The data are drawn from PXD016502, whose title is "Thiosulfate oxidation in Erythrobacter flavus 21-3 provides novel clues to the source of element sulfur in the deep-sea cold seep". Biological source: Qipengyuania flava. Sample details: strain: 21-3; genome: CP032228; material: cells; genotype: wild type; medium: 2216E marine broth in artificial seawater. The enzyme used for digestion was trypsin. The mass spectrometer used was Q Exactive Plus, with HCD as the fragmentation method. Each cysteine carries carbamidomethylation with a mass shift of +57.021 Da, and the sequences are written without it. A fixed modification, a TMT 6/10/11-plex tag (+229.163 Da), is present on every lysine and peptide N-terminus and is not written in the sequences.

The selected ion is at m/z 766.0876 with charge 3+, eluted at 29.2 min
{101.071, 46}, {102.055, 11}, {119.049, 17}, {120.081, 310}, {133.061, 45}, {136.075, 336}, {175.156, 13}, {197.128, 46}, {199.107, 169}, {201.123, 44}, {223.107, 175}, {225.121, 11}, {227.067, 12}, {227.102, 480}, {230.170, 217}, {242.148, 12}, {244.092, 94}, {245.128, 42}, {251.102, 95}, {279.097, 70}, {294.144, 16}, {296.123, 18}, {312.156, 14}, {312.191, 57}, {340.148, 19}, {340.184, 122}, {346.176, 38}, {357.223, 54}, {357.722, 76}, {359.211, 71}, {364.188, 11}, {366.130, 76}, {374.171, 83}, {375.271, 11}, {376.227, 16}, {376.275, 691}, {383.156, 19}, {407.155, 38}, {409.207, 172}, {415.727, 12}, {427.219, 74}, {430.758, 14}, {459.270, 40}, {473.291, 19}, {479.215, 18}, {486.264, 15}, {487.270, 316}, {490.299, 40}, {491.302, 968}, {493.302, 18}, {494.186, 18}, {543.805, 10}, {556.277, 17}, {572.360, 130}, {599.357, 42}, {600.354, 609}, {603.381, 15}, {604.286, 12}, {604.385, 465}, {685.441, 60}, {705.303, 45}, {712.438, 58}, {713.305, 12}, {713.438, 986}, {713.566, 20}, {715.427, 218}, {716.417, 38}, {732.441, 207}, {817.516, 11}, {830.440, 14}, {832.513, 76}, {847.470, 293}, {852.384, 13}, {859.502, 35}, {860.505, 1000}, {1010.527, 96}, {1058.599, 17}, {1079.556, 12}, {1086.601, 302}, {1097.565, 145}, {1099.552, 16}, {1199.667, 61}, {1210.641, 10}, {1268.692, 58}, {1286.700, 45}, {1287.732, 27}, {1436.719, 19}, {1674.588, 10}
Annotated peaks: 376.275 [y1], 491.302 [y2], 604.385 [y3], 732.441 [y4], 847.470 [y5], 1010.527 [y6], 1097.565 [y7], 1210.641 [y8], 359.211 [b1], 487.270 [b2], 600.354 [b3], 713.438 [b4], 860.505 [b5], 1086.601 [b7], 473.291 [y2-18], 357.722 [y4-18(2+)], 830.440 [y5-17], 415.727 [y5-17(2+)], 1079.556 [y7-18], 572.360 [a3], 685.441 [a4], 832.513 [a5], 1058.599 [a7], 199.107 [int. PE-28], 201.123 [int. IS], 223.107 [int. SY-28], 227.102 [int. PE], 242.148 [int. QI], 244.092 [int. DQ], 245.128 [int. FP], 251.102 [int. SY], 279.097 [int. YD], 340.184 [int. PEI], 346.176 [int. ISY-18], 364.188 [int. ISY], 366.130 [int. SYD], 374.171 [int. FPE], 407.155 [int. YDQ], 427.219 [int. PEIS], 479.215 [int. ISYD], 494.186 [int. SYDQ], 705.303 [int. PEISYD], 101.071 [immonium Q], 102.055 [immonium E], 120.081 [immonium F], 136.075 [immonium Y], 230.170 [intact tag]
Putative peptide: EQIIFPEISYDQIDK (confident)
PTMs: only the fixed ones; Formula: C100[13C]8H168N20[15N]2O32; Theoretical neutral mass: 2295.2404 Da; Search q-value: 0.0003; Organism: Qipengyuania flava; Observed mass: 2295.241 Da; Order not shown by the fragments: P6-E7